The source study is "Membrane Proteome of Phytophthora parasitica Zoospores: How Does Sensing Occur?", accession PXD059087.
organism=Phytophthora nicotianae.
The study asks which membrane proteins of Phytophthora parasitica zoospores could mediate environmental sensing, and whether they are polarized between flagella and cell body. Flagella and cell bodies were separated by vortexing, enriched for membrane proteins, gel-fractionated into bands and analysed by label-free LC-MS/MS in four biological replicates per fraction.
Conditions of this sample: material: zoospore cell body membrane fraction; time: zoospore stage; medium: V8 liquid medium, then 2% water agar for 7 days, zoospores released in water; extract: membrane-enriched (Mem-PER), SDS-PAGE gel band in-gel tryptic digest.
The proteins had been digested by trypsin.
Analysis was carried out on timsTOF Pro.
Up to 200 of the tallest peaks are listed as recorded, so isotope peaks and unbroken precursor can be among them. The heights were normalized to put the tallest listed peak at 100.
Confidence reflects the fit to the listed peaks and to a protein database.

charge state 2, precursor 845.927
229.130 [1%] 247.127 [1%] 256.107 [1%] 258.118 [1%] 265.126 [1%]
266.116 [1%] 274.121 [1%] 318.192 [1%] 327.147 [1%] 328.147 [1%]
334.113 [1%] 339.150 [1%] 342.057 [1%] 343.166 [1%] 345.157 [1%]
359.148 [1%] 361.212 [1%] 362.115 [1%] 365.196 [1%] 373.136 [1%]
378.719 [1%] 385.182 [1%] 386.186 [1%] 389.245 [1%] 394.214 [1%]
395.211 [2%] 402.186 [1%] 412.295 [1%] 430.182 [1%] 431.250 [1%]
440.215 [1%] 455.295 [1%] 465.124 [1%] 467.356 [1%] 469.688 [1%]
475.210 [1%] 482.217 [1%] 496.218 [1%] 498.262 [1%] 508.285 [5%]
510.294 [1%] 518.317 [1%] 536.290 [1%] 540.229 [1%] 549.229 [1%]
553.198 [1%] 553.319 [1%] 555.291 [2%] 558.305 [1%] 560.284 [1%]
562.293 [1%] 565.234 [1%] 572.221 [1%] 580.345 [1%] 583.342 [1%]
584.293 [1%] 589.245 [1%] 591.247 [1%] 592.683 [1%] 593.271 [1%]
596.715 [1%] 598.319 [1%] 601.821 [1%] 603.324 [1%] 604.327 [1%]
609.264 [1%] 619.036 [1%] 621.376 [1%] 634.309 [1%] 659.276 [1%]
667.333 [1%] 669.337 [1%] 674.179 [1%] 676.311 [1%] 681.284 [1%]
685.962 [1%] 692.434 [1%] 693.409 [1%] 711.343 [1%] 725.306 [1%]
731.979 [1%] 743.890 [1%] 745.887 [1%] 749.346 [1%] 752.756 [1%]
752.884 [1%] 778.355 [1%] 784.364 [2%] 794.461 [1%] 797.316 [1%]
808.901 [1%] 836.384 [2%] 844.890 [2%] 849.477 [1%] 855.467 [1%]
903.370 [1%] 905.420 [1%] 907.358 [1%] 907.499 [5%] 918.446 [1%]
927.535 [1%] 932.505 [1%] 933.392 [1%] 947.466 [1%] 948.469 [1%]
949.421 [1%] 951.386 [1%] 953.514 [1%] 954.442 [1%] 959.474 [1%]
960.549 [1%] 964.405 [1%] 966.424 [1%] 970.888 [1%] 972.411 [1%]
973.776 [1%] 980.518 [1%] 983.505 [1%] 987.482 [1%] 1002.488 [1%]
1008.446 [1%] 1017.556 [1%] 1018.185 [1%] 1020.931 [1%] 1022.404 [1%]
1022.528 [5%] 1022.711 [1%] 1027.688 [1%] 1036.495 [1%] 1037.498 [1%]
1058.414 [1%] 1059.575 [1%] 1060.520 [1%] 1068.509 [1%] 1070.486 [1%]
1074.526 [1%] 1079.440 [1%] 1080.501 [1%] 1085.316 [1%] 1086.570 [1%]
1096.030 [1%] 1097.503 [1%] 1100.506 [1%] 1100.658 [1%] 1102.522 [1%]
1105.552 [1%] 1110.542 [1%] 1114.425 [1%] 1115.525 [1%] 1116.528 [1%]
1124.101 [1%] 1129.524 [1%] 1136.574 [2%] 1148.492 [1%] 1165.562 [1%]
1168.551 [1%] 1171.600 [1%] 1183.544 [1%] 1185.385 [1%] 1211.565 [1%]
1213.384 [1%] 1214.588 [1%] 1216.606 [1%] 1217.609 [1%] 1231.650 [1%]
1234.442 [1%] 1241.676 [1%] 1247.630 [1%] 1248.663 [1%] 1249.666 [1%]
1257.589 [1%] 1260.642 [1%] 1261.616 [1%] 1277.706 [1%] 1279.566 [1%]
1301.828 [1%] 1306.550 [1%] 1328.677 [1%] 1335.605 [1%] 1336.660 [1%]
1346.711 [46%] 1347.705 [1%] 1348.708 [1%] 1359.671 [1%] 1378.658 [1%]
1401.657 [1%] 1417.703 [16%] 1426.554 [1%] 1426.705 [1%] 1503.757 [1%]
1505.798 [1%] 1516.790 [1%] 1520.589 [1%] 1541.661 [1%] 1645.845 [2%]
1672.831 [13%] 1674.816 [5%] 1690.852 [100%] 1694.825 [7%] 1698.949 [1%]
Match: WSAPLNDGGTAILGYR, probability 0.90
PTMs: none
Elemental formula: C76H115N21O23
Monoisotopic mass: 1689.8475 Da
Share of listed intensity explained: 58%
Bonds covered: 10 of 15
Precursor neutral mass: 1689.839 Da
Residues the ladder does not order: G8-A11, G14-R16
Peak identities:
| m/z | ion |
|---|---|
| 256.11 | b2-H2O |
| 274.12 | b2 |
| 327.15 | b3-H2O |
| 328.15 | b3-H2O iso1 |
| 345.16 | b3 |
| 395.21 | y3 |
| 440.22 | int. PLND |
| 508.29 | y4 |
| 555.29 | b5 |
| 560.28 | y11-NH3²⁺ |
| 621.38 | y5 |
| 669.34 | b6 |
| 743.89 | y15-H2O²⁺ |
| 752.88 | y15²⁺ |
| 784.36 | b7 |
| 907.50 | y9 |
| 1022.53 | y10 |
| 1070.49 | b11 |
| 1136.57 | y11 |
| 1165.56 | b12-H2O |
| 1231.65 | y12-H2O |
| 1249.67 | y12 |
| 1336.66 | b14-NH3 |
| 1346.71 | y13 |
| 1347.71 | y13 iso1 |
| 1348.71 | y13 iso2 |
| 1690.85 | p |